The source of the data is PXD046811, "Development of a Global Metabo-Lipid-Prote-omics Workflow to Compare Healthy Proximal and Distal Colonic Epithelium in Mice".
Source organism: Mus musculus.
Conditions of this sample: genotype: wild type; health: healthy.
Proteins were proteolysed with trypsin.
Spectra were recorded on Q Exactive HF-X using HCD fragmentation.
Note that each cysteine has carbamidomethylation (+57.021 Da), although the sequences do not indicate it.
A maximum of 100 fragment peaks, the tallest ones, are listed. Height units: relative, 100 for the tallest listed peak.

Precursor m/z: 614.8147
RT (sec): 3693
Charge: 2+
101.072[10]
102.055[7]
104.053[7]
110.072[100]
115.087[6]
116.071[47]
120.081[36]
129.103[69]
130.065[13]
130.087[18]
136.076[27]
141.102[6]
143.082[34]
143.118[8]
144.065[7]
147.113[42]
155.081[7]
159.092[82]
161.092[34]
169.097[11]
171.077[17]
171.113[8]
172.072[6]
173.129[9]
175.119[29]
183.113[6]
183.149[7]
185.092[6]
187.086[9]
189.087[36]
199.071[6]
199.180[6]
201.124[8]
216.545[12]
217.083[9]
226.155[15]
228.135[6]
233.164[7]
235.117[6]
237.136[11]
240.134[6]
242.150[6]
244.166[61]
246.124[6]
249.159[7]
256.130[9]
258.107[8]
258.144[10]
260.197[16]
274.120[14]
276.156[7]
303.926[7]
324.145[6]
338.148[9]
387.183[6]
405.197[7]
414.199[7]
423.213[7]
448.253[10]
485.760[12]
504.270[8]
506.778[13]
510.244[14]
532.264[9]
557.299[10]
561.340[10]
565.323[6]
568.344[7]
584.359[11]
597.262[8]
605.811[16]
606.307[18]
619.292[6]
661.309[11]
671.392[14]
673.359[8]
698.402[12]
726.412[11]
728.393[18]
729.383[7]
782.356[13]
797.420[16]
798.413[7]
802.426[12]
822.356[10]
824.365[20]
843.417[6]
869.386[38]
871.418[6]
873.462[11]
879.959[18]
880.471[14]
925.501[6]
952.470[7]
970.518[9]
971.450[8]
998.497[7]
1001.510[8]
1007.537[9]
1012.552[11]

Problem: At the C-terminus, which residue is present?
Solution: K = lysine.

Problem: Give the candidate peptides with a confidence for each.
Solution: DTSKN[+0.9840]QFFLK
Chance of being right: 85%
Could also be: DTSKNQ[+0.9840]FFLK (10%)
The doubt is over which residue is modified.

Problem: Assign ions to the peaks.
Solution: y1-H2O (129.103), y1 (147.113), immonium F (120.081), a2 (189.087), parent-NH3 2+ (606.307), y1-NH3 (130.087), y2 (260.197), parent-H2O 2+ (605.811), y6 (797.420), b5 2+ (274.120), y8 2+ (506.778), y8 (1012.552), immonium Q (101.072), b7 (822.356), y9 2+ (557.299), b2 (217.083), b6 2+ (338.148), b4-H2O (414.199), y7 (925.501), b2-H2O (199.071)